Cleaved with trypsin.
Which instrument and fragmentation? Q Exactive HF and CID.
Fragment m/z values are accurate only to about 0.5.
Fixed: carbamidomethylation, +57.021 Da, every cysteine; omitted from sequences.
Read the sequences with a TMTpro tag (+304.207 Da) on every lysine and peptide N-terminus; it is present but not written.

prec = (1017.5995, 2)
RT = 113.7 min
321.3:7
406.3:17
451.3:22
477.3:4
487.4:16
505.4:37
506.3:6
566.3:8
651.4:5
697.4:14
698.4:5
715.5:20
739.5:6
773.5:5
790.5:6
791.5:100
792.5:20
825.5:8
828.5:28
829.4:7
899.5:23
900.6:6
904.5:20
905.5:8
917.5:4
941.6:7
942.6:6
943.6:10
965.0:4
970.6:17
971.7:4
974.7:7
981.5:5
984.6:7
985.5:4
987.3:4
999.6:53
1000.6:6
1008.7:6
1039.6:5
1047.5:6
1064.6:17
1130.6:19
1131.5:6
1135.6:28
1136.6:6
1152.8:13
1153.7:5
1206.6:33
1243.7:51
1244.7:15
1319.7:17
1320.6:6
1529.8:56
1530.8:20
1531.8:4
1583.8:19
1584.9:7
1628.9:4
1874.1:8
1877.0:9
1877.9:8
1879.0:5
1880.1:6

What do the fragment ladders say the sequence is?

A neutral mass of 2033.184 Da follows from the precursor at m/z 1017.5995 with charge 2+.

y series, C-terminal residue first, counted from water plus a proton (19.018):
y1 451.3: +432.3 = K(+304.21)
y2 566.3: +115.0 = D
y4 791.5: +225.2 = perhaps P + Q (order unknown)
y5 904.5: +113.0 = L/I
y6 1064.6: +160.1 = C(+57.02)
y7 1135.6: +71.0 = A
y8 1206.6: +71.0 = A
y9 1319.7: +113.1 = L/I
y11 1529.8: +210.1 = perhaps L/I + P (order unknown)
y12 1628.9: +99.1 = V
What is left from the last y ion to MH+: 405.3 = T with the terminal +304.21

Reading from the N-terminal end, the b series starts at a proton (1.007):
b1 406.3: +405.3 = T with the terminal +304.21
b2 505.4: +99.1 = V
b4 715.5: +210.1 = perhaps L/I + P (order unknown)
b5 828.5: +113.0 = L/I
b6 899.5: +71.0 = A
b7 970.6: +71.1 = A
b8 1130.6: +160.0 = C(+57.02)
b9 1243.7: +113.1 = L/I
b(n) 1583.8: +340.1 = unidentified residues
From the last b ion up to MH+ less water: 432.4 = K(+304.21)

Combined: TV{210.1}LAACL{225.2}DK. These steps give only the mass of each gap. Mass does not tell L from I, so L stands for either.

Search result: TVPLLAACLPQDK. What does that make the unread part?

- PL: calculated 210.137, observed 210.1
- PQ: calculated 225.111, observed 225.2
The whole peptide comes to 2033.184 Da, against 2033.184 measured.

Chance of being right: 99%
Fragment ions:
b1: 406.3
y1: 451.3
a2: 477.3
b2-H2O: 487.4
b2: 505.4
b2 M+1: 506.3
y2: 566.3
y9-H2O++: 651.4
b4-H2O: 697.4
b4-H2O M+1: 698.4
b4: 715.5
y4-H2O: 773.5
y4: 791.5
y4 M+1: 792.5
b5: 828.5
b5 M+1: 829.4
b6: 899.5
b6 M+1: 900.6
y5: 904.5
y5 M+1: 905.5
b7: 970.6
b7 M+1: 971.7
precursor-H2O++: 1008.7
y6-NH3: 1047.5
y6: 1064.6
b8: 1130.6
b8 M+1: 1131.5
y7: 1135.6
y7 M+1: 1136.6
y8: 1206.6
b9: 1243.7
b9 M+1: 1244.7
y9: 1319.7
y9 M+1: 1320.6
y11: 1529.8
y11 M+1: 1530.8
b12: 1583.8
b12 M+1: 1584.9
y12: 1628.9